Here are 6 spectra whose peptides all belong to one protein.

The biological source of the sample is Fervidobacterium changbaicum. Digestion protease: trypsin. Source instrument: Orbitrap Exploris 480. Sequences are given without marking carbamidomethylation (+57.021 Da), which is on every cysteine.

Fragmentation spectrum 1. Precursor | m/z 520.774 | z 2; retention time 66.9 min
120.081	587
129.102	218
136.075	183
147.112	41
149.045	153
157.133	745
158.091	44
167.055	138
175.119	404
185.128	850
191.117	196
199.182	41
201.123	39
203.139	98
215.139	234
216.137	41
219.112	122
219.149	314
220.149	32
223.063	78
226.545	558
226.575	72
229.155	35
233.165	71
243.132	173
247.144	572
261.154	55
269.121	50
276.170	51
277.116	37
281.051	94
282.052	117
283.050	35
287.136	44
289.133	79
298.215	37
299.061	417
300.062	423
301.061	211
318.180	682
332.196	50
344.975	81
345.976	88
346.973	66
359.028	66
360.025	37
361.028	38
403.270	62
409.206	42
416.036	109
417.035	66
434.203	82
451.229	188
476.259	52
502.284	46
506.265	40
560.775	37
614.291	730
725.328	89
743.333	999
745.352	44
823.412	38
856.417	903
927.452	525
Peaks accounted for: 120.08 (imm. F), 136.08 (imm. Y), 157.13 (a2), 158.09 (y1-NH3), 175.12 (y1), 185.13 (b2), 215.14 (int. IE-CO), 243.13 (int. IE), 277.12 (int. FE), 287.14 (y2-NH3), 298.22 (b3), 434.20 (y3-NH3), 451.23 (y3), 614.29 (y4), 725.33 (y5-H2O), 743.33 (y5), 856.42 (y6), 927.45 (y7)
Suggested sequence: LAIEYFER (near certain)

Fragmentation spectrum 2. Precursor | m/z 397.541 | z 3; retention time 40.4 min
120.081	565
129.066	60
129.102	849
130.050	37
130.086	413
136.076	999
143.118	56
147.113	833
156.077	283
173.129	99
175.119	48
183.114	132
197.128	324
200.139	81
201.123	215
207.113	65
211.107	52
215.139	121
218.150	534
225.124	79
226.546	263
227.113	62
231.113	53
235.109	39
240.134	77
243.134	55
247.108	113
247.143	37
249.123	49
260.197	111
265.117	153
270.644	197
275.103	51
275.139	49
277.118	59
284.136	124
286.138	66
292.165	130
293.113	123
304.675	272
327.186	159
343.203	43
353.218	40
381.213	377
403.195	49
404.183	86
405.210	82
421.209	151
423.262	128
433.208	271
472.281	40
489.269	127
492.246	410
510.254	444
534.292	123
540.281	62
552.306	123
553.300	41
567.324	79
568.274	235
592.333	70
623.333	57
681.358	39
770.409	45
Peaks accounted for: 120.08 (imm. F), 129.10 (y1-H2O), 130.09 (y1-NH3), 136.08 (imm. Y), 147.11 (y1), 200.14 (y2-H2O), 201.12 (y2-NH3), 207.11 (int. YA-CO), 211.11 (b3++), 215.14 (int. IE-CO), 218.15 (y2), 225.12 (int. IE-H2O), 235.11 (int. YA), 243.13 (int. IE), 249.12 (int. EF-CO), 265.12 (int. EY-CO), 275.10 (int. EY-H2O), 275.14 (b2-NH3), 277.12 (int. EF), 292.17 (b2), 293.11 (int. EY), 381.21 (y3), 403.20 (b3-H2O), 404.18 (b3-NH3), 405.21 (int. KEF), 421.21 (b3), 492.25 (y4-H2O), 510.25 (y4), 540.28 (a4), 568.27 (b4), 623.33 (y5), 681.36 (b5), 770.41 (y6)
Suggested sequence: YKEFIEYAK (near certain)

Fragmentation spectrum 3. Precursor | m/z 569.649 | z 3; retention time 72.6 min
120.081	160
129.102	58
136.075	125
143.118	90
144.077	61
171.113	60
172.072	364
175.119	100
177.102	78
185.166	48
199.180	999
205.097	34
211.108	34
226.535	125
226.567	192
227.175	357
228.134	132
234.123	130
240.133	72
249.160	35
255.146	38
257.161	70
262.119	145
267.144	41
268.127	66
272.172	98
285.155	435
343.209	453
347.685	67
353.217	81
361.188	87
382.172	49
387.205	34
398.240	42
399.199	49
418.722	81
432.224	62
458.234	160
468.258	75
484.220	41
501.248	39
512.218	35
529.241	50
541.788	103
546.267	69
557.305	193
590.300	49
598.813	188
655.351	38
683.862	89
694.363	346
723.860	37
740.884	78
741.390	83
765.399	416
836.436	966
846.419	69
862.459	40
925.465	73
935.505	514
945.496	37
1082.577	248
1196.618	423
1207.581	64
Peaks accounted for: 120.08 (imm. F), 143.12 (int. GI-CO), 144.08 (int. NG-CO), 171.11 (int. GI), 172.07 (int. NG), 175.12 (y1), 199.18 (a2), 227.18 (b2), 228.13 (int. LN), 234.12 (int. NF-CO), 255.15 (y2-NH3), 262.12 (int. NF), 272.17 (y2), 285.16 (int. LNG), 343.21 (y3), 347.69 (y6++), 361.19 (int. NFV), 398.24 (b4), 399.20 (int. NGIN), 418.72 (y8++), 432.22 (int. GINF), 458.23 (y4), 468.26 (y9++), 541.79 (y10++), 557.31 (y5), 590.30 (y11-NH3++), 598.81 (y11++), 655.35 (y12++), 683.86 (y13++), 694.36 (y6), 740.88 (y14++), 741.39 (y14++ 13C), 765.40 (y7), 836.44 (y8), 935.51 (y9), 1082.58 (y10), 1196.62 (y11)
Suggested sequence: ILNGINFVAAHVDAPR (near certain)

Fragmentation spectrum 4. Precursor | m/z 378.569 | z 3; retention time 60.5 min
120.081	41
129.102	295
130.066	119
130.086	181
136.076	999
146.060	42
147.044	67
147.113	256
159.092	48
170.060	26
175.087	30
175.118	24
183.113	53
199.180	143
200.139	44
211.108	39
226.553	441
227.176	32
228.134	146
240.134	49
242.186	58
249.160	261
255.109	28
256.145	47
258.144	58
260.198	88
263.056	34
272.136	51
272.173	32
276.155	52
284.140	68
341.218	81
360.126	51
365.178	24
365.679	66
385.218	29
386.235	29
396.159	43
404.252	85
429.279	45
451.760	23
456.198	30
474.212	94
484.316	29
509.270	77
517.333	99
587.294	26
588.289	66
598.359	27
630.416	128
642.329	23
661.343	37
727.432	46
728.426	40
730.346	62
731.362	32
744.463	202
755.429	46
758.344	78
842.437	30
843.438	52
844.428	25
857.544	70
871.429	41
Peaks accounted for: 129.10 (y1-H2O), 130.07 (y2-NH3++), 130.09 (y1-NH3), 136.08 (imm. Y), 147.11 (y1), 199.18 (int. IL-CO), 200.14 (int. LN-CO), 227.18 (int. IL), 228.13 (int. LN), 242.19 (int. LK), 249.16 (a2), 258.14 (y2-H2O), 276.16 (y2), 341.22 (int. ILN), 386.24 (y3-H2O), 404.25 (y3), 429.28 (y7++), 484.32 (int. LLKE), 517.33 (y4), 630.42 (y5), 727.43 (y6-NH3), 744.46 (y6), 857.54 (y7)
Suggested sequence: YILNLLKEK (near certain)

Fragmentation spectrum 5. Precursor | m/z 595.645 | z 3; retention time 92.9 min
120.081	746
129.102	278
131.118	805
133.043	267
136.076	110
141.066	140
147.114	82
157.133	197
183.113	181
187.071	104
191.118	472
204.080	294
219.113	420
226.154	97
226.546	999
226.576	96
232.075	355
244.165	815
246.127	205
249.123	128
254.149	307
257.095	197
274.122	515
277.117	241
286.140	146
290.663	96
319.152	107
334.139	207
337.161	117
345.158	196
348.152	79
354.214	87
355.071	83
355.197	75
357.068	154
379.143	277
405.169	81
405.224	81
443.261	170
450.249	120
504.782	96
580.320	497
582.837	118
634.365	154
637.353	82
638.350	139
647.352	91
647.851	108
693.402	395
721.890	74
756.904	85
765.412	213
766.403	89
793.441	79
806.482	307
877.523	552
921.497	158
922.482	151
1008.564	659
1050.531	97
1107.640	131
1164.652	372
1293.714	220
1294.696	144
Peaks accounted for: 120.08 (imm. F), 129.10 (y1-H2O), 133.04 (imm. C(cam)), 147.11 (y1), 187.07 (int. EG), 191.12 (int. AF-CO), 204.08 (int. CA-CO), 219.11 (int. AF), 226.15 (y2-H2O), 232.08 (int. CA), 244.17 (y2), 246.13 (a2), 249.12 (int. FE-CO), 274.12 (b2), 277.12 (int. FE), 286.14 (int. EGV), 290.66 (y5++), 334.14 (int. FEG), 337.16 (int. HAQ), 345.16 (b3), 348.15 (int. AFE), 354.21 (y3-H2O), 355.20 (y3-NH3), 379.14 (int. CAF), 443.26 (y4), 504.78 (y9++), 580.32 (y5), 582.84 (y11++), 638.35 (y12-H2O++), 647.35 (y12++), 647.85 (y12++ 13C), 693.40 (y6), 806.48 (y7), 877.52 (y8), 1008.56 (y9), 1107.64 (y10), 1164.65 (y11)
Suggested sequence: ICAFEGVMALLHAQPK (near certain)

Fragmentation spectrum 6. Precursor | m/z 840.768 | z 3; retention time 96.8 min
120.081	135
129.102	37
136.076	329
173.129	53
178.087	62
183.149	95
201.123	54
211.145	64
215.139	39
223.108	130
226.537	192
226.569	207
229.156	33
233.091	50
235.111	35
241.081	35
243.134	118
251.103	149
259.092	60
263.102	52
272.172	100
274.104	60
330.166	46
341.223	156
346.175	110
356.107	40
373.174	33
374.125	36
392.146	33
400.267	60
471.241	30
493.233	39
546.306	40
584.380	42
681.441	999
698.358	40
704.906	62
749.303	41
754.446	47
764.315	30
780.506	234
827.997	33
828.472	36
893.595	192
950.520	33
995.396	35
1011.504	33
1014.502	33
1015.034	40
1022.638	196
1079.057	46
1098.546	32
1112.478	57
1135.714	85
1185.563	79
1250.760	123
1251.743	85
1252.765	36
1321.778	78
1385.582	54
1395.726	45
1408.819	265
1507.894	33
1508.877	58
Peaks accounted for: 120.08 (imm. F), 136.08 (imm. Y), 173.13 (int. SI-CO), 201.12 (int. SI), 215.14 (int. IE-CO), 223.11 (a2), 233.09 (b2-H2O), 241.08 (int. EE-H2O), 243.13 (int. IE), 251.10 (b2), 259.09 (int. EE), 263.10 (int. DF), 272.17 (y2), 274.10 (int. SAD), 330.17 (int. SIE), 341.22 (y6++), 346.18 (b3-H2O), 373.17 (int. VSAD), 392.15 (int. EDF), 400.27 (y3), 493.23 (b4), 584.38 (y5), 681.44 (y6), 704.91 (y13++), 754.45 (y14++), 780.51 (y7), 893.60 (y8), 995.40 (b8-H2O), 1022.64 (y9), 1079.06 (y19++), 1112.48 (b9), 1135.71 (y10), 1250.76 (y11), 1321.78 (y12), 1385.58 (b12), 1408.82 (y13), 1507.89 (y14)
Suggested sequence: YSIEEEDFVSADLELVPALKPR (near certain)

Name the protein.
M18 family aminopeptidase (CBS1_02125, A0ABX5QQN0).

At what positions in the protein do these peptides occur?
YKEFIEYAK (23-31), LAIEYFER (35-42), ILNGINFVAAHVDAPR (78-93), YILNLLKEK (200-208), YSIEEEDFVSADLELVPALKPR (209-230), ICAFEGVMALLHAQPK (248-263).

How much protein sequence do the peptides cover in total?
80/447 residues (18%).